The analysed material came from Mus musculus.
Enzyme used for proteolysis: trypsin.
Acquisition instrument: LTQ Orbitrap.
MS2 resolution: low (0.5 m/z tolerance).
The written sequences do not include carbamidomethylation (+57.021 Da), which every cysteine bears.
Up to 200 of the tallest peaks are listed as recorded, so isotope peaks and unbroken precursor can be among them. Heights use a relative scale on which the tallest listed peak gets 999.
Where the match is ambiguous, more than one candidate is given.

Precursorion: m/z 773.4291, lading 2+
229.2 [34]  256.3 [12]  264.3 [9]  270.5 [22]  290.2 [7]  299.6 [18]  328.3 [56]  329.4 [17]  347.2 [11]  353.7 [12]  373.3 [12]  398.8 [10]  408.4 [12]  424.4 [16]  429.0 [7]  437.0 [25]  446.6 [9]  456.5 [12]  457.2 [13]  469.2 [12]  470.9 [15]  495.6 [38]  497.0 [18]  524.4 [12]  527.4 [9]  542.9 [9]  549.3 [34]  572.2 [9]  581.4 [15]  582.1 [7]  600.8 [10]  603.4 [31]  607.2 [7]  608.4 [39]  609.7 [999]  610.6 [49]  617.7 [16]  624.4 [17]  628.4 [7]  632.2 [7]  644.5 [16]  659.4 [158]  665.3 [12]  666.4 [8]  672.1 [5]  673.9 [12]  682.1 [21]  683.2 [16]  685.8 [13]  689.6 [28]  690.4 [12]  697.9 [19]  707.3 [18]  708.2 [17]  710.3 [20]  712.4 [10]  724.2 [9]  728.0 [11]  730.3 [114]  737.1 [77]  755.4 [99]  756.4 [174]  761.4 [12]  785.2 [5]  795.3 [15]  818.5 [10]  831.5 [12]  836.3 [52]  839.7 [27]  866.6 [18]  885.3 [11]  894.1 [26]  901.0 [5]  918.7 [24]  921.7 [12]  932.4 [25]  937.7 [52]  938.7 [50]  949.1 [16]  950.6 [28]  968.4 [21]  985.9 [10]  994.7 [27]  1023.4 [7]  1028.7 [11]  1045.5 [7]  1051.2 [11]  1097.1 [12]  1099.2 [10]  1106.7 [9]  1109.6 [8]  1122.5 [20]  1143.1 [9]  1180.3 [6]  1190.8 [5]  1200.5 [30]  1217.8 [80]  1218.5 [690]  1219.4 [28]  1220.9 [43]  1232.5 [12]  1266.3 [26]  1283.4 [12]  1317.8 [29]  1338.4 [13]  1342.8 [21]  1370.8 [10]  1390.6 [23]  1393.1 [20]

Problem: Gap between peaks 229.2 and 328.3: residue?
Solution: The separation is 99.1, consistent with valine (V) at residue mass 99.1.

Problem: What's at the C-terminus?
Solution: Lysine, symbol K.

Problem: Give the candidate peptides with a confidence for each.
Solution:
#1 DIVPGDIVEIAVGDK(+6), 99%

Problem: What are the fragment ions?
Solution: 608.4 [y6+] | 836.3 [y8+] | 1218.5 [y12+] | 609.7 [y12++] | 1317.8 [y13+] | 659.4 [y13++] | 229.2 [b2+] | 328.3 [b3+] | 1122.5 [b11+] | 932.4 [y9-NH3+] | 1219.4 [y12+ 13C]